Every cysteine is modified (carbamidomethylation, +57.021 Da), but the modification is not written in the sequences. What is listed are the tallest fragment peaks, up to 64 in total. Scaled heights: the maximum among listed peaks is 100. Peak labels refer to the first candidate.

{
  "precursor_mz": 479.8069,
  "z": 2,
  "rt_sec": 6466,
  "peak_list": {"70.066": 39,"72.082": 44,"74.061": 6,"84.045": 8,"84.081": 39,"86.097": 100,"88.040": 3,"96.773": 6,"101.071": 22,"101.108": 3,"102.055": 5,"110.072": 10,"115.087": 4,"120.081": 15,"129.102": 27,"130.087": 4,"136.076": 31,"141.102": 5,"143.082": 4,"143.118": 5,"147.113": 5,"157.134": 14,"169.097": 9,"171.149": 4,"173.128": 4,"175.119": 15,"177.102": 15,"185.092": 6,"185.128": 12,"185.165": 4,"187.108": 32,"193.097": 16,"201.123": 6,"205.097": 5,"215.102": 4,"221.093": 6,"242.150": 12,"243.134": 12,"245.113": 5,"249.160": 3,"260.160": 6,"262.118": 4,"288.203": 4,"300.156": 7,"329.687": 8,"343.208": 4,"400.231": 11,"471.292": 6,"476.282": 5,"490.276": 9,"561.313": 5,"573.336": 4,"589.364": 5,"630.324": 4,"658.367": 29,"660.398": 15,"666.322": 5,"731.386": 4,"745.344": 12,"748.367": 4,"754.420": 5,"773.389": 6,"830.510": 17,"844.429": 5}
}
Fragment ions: y(1) +R = 175.119; y(4) +SLT = 476.282; y(5) +L = 589.364; y(6) +A = 660.398; y(8) +GI = 830.510; b(2)-NH3 = 169.097; a(1) = 101.108; prec-NH3^2+ = 471.292; GIA internal = 242.150; imm(T) = 74.061; imm(K-NH3) = 84.081; imm(L/I) = 86.097
Candidate sequences:
  KGIALSLTR, very likely, 85%
  something unlisted, long shot, 15%
PTMs: none | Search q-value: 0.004 | Observed mass: 957.599 Da | Specificity: one end was not made by the enzyme | Residues the ladder does not order: G2-I3, S6-T8

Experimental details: The peptides come from proteins digested with trypsin. How were the spectra acquired? On Q Exactive, using HCD.